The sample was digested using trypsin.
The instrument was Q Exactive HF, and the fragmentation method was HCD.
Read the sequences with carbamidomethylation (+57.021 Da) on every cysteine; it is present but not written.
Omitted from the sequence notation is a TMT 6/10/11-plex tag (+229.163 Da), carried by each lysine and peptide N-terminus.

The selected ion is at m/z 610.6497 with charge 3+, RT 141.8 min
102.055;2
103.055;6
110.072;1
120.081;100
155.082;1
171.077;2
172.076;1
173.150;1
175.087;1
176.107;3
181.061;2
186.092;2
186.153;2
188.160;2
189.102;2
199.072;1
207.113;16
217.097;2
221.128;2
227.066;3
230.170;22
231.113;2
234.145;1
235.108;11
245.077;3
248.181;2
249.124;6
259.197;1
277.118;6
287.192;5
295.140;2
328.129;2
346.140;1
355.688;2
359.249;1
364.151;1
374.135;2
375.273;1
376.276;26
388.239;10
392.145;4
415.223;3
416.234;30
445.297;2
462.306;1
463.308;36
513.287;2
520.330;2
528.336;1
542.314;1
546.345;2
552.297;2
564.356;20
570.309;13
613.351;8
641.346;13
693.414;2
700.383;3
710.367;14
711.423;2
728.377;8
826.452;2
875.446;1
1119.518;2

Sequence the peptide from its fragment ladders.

The precursor sits at m/z 610.6497 with charge 3+, so the neutral mass is 1828.927 Da.

Stepping through the y ions from the C-terminus, beginning from water plus a proton (19.018):
y1 376.276: +357.258 = K(+229.16)
y2 463.308: +87.032 = S
y3 564.356: +101.048 = T
y4 711.423: +147.067 = F
y5 826.452: +115.029 = D
Intact peptide (MH+) less the final y ion: 1003.48 = residues left unassigned

b ions, from the N-terminus, starting at a proton (1.007):
b1 287.192: +286.185 = G with the terminal +229.16
b2 416.234: +129.042 = E
b3 513.287: +97.053 = P
b4 570.309: +57.022 = G
b5 641.346: +71.037 = A
b6 728.377: +87.031 = S
b7 875.446: +147.069 = F
b9 1119.518: +244.072 = tentatively D + E, or M(+15.99) + P, order unknown

Joining the ladders at b 875.446 and y 826.452: 129.04 = E

It matches GEPGASFEDFTSK, which is 1828.925 Da by calculation.

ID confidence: very high
Annotation: y1+ 376.28, y2+ 463.31, y3+ 564.36, y4+ 711.42, y5+ 826.45, b1+ 287.19, b2+ 416.23, b3+ 513.29, b4+ 570.31, b5+ 641.35, b6+ 728.38, b7+ 875.45, b9+ 1119.52, y1-NH3+ 359.25, y2-H2O+ 445.30, y3-H2O+ 546.35, y4-H2O+ 693.41, b4-H2O+ 552.30, b6-H2O+ 710.37, a1+ 259.20, a2+ 388.24, a4+ 542.31, a5+ 613.35, a6+ 700.38, internal PG 155.08, internal SF-CO 207.11, internal SF-H2O 217.10, internal FT-CO 221.13, internal ED-H2O 227.07, internal FT-H2O 231.11, internal SF 235.11, internal ED 245.08, internal FT 249.12, internal FE 277.12, internal SFE-H2O 346.14, internal SFE 364.15, internal FED-H2O 374.14, internal FED 392.15, imm E 102.06, imm F 120.08, whole tag 230.17